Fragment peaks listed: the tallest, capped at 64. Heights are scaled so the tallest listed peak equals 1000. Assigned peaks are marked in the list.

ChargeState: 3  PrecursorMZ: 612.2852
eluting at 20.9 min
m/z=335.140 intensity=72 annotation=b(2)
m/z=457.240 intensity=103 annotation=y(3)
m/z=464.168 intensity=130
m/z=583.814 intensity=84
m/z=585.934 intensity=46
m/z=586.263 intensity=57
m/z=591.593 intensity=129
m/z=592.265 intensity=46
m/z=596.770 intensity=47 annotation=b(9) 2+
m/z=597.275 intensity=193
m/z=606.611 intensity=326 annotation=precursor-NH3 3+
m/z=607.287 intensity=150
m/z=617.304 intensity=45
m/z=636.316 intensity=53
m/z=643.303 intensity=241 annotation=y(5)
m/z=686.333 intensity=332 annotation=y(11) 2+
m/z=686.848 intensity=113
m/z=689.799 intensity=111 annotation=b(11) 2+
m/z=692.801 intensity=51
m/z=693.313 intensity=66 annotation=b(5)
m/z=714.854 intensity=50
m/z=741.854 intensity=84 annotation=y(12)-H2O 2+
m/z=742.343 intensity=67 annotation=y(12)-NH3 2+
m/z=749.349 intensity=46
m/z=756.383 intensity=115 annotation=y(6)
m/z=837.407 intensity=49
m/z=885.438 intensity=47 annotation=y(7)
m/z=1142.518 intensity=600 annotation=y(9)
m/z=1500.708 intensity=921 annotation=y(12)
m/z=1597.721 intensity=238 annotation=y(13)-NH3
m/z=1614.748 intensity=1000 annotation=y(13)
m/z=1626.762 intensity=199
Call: [Carbamidomethyl]-YNETKPC[Carbamidomethyl]ELADYFK
Est. probability: 85%
Modifications: carbamidomethylation on the N-terminus and carbamidomethylation on C7
Elemental formula: C82H119N19O27S
Precursor mass error: +5.1 ppm
Intensity explained: 75%
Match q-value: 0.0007
Protein: Elicitin (ELI025, A0A0E4BYN6)
Neutral mass: 1833.834 Da
Residues whose order the peaks leave open: T4-K5, P6-C7, A10-D11, Y12-K14

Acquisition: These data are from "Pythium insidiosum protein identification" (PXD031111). Species of origin: Pythium sp. PV So7. Sample conditions: strain: Pi-S; material: cell-free culture filtrate; medium: Sabouraud dextrose broth; time: 7 days; treatment: 37 °C (body temperature). Protease: trypsin. Analysis was carried out on Bruker Daltonics micrOTOF series.